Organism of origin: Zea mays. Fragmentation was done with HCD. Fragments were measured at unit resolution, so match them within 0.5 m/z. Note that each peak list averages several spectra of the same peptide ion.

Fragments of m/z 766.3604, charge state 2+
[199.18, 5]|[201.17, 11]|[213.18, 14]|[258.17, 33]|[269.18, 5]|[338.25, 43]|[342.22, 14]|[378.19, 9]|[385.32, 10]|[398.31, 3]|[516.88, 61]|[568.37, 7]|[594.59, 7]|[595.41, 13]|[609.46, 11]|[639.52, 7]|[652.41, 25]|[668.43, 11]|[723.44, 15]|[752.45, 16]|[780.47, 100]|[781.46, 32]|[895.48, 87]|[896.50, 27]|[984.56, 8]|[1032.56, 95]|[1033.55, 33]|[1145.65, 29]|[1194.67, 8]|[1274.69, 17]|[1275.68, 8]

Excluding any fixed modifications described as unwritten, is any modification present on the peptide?
The answer is no.

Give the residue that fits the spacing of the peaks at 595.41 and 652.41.
Gap 57.00: glycine (G), residue mass 57.02.

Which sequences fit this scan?
SAVELHDGAGAGEYR
Confidence: 99%

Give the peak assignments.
{"338.25": "y2", "595.41": "y5", "652.41": "y6", "723.44": "y7", "780.47": "y8", "895.48": "y9", "1032.56": "y10", "516.88": "y10++", "1145.65": "y11", "1274.69": "y12", "258.17": "b3", "752.45": "b7", "1194.67": "b13", "609.46": "a6", "781.46": "y8 isotope", "896.50": "y9 isotope", "1033.55": "y10 isotope", "1275.68": "y12 isotope"}

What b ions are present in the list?
b3, b7 and b13.

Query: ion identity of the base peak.
The signal at m/z 780.47 corresponds to y8, namely the last 8 residues (GAGAGEYR), charge 1+.

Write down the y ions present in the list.
y2, y5, y6, y7, y8, y9, y10, y11 and y12.